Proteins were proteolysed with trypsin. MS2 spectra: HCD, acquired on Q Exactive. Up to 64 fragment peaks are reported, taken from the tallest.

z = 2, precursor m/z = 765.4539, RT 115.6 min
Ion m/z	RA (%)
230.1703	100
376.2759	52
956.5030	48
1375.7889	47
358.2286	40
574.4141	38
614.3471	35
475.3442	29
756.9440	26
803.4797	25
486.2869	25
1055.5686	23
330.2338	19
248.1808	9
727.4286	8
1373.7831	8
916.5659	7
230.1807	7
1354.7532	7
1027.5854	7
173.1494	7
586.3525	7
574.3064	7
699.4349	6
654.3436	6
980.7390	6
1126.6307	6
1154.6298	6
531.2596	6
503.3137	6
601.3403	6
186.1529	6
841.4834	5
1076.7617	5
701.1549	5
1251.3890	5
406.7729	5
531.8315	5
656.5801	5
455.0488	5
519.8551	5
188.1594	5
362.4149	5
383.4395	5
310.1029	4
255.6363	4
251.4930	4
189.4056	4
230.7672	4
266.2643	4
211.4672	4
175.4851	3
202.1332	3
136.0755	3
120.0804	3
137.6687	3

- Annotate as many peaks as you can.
  y1 = 376.2759; y2 = 475.3442; y3 = 574.4141; y5 = 803.4797; y6 = 916.5659; b1 = 358.2286; b2 = 486.2869; b3 = 614.3471; b4 = 727.4286; b5 = 841.4834; b6 = 956.5030; b7 = 1055.5686; b8 = 1154.6298; a1 = 330.2338; a3 = 586.3525; a4 = 699.4349; prec-NH3²⁺ = 756.9440; whole tag = 230.1703

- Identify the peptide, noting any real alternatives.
  1. (tmt)-QQQLNDVVK(tmt), near certain

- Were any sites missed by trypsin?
  Zero missed sites.